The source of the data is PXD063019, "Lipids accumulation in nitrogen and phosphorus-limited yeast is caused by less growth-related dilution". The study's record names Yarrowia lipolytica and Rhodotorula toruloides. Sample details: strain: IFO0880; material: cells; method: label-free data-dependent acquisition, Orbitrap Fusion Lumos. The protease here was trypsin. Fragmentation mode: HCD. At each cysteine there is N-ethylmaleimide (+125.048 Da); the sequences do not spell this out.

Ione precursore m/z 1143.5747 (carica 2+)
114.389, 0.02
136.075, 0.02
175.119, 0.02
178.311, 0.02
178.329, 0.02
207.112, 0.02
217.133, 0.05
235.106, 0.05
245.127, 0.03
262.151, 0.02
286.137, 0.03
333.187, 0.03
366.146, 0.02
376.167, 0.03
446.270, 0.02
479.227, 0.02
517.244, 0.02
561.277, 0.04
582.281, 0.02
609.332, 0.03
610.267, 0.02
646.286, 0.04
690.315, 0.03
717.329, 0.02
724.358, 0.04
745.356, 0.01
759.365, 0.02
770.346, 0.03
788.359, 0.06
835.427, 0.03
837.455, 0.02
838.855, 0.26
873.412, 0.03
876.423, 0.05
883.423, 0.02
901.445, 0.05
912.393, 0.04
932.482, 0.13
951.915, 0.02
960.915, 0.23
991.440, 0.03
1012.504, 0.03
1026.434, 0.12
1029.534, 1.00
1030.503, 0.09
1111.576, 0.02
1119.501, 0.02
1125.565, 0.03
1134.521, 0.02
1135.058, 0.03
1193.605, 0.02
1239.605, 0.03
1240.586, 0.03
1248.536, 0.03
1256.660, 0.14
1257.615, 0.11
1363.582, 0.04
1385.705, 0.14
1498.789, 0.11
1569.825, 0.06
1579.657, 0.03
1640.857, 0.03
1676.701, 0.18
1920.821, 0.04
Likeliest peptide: GDIVGGM(ox)AALELNPPPEYLASR
Match probability: 99%
Chemical formula: C100H160N26O33S
Theoretical neutral mass: 2285.1362 Da
Mass error: -0.6 ppm
Bond coverage: 14 of 21
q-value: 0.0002
Observed mass: 2285.135 Da
Residues the ladder does not order: G1-I3, V4-M7, L12-N13, P16-E17
Peak annotations:
  175.119 y1
  262.151 y2
  333.187 y3
  446.270 y4
  609.332 y5
  835.427 y7
  932.482 y8
  1029.534 y9
  1256.660 y11
  1385.705 y12
  1498.789 y13
  1569.825 y14
  1640.857 y15
  286.137 b3
  646.286 b7
  717.329 b8
  788.359 b9
  901.445 b10
  1257.615 b13
  245.127 y2-NH3
  1012.504 y9-NH3
  724.358 b9-CH4SO
  770.346 b9-H2O
  883.423 b10-H2O
  1125.565 b12-H2O
  1239.605 b13-H2O
  1240.586 b13-NH3
  1111.576 precursor-CH4SO^2
  1135.058 precursor-NH3^2
  136.075 Y immonium